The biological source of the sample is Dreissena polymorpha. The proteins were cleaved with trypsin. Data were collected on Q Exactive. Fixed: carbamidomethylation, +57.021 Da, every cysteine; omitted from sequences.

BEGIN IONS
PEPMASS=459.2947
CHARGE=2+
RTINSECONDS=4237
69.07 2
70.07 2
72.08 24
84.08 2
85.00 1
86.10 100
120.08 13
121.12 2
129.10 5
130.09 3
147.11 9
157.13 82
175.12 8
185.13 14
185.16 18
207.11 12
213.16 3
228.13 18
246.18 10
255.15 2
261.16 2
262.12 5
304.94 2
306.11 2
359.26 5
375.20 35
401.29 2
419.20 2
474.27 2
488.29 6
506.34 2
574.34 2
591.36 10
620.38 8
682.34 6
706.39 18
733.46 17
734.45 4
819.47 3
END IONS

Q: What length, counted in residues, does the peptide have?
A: The peptide is 8 residues long.

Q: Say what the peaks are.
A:
72.08,imm V
84.08,imm K-NH3
86.10,imm L/I
120.08,imm F
129.10,y1-H2O
130.09,y1-NH3
147.11,y1
157.13,a2
185.13,b2
185.16,int(IV-CO)
213.16,int(IV)
228.13,int(LN)
246.18,y2
261.16,int(FI)
262.12,int(NF)
359.26,y3
375.20,int(LNF)
474.27,int(NFIV)
488.29,int(ILNF)
506.34,y4
620.38,y5
733.46,y6

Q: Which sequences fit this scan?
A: AILNFIVK
Match probability: 99%
Other possibilities: nothing close

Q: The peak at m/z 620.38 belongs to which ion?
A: m/z: 620.38 | Ion: y5 | Description: the last 5 residues (NFIVK), charge 1+